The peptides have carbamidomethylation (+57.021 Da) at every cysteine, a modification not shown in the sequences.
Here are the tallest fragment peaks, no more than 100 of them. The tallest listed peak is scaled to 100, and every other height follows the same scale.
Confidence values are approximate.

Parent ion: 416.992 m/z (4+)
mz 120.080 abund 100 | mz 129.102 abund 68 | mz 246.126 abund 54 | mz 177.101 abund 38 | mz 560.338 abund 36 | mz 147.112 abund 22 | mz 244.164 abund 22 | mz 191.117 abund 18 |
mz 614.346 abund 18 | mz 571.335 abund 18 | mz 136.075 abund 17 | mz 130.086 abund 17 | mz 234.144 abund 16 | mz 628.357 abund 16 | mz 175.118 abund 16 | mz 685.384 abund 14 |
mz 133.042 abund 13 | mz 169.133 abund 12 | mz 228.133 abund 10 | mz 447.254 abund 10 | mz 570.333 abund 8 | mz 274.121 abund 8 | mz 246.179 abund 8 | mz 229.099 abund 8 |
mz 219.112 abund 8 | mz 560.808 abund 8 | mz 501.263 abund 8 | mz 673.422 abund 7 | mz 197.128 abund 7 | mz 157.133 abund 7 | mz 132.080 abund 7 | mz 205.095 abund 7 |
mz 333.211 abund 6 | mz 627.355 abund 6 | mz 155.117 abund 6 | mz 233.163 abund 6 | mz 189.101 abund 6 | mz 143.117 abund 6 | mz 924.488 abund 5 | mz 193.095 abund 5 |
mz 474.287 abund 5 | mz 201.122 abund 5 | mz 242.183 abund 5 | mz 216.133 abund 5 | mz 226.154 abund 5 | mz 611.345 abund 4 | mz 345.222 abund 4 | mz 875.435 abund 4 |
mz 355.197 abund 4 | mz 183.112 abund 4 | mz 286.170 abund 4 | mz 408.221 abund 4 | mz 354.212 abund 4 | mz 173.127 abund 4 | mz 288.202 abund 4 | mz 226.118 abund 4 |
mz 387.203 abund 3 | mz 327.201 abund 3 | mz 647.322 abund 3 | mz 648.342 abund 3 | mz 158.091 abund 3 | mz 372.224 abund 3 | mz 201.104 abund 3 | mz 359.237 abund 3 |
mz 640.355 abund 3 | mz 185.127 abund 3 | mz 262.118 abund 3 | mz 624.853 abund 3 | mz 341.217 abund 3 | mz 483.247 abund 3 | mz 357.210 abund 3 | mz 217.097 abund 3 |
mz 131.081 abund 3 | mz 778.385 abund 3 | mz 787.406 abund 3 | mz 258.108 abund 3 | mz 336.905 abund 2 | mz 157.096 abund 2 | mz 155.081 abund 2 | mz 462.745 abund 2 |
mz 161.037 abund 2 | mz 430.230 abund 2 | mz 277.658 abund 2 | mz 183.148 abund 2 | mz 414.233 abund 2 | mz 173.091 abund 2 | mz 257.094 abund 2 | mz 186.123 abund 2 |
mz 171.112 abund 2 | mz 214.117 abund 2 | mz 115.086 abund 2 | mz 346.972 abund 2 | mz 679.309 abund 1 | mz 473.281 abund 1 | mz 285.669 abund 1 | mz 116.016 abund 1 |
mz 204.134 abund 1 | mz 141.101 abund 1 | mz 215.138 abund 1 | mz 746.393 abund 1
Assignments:
ion	m/z
y1	147.112
y2	246.179
y4	474.287
y5	611.345
y8	924.488
y8^2+	462.745
y10^2+	560.808
y11^2+	624.853
b2	157.096
y1-NH3	130.086
y3-H2O	357.210
a2	129.102
int(PVGQQH)	647.322
F immonium	120.080
Suggested sequence: VGFLKPVGQQHVEVK
Probability correct: 0.99
Next best: none close
PTMs: none
Elemental formula: C77H125N21O20
Theoretical neutral mass: 1663.9410 Da
Protein match: DRTGG domain-containing protein (PHATRDRAFT_50625, B7GER1)
Observed mass: 1663.939 Da
Residues whose order the peaks leave open: V1-G2, F3-L4, P6-V7, G8-Q10, V12-E13

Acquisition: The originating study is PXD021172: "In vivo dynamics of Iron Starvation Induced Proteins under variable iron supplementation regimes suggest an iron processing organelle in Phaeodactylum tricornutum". The sample was obtained from Phaeodactylum tricornutum. The sample: material: cells. Digestion enzyme: trypsin. The peptides were measured on Q Exactive Plus.